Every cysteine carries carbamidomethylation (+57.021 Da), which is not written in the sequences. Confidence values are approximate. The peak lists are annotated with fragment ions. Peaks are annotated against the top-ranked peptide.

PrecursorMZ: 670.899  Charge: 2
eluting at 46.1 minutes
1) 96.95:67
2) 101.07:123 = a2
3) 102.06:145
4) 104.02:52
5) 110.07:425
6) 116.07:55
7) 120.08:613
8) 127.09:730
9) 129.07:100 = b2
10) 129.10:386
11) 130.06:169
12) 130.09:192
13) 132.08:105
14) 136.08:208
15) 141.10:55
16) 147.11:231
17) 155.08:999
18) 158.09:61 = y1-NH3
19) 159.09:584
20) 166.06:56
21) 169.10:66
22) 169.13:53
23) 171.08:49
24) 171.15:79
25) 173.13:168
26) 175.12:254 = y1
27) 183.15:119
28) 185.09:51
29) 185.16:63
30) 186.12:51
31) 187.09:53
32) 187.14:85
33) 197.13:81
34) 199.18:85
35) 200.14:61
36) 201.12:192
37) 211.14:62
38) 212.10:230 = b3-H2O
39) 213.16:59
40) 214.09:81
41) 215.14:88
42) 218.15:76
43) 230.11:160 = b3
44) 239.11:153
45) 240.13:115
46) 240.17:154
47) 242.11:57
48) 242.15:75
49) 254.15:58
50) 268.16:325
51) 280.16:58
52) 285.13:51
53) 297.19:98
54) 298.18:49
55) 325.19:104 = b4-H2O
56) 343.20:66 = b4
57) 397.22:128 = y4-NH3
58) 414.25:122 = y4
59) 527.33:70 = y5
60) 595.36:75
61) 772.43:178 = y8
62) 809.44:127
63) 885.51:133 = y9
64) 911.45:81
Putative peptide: GATLLLSGTLPAAR [0.99]
Theoretical neutral mass: 1339.7823 Da | Explained intensity: 17% | Bonds covered: 8 of 13 | Measured neutral mass: 1339.783 Da | Residues whose order the peaks leave open: G1-A2, S7-T9, P11-A13

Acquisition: Cleaved with trypsin. For these spectra the fragmentation method was HCD.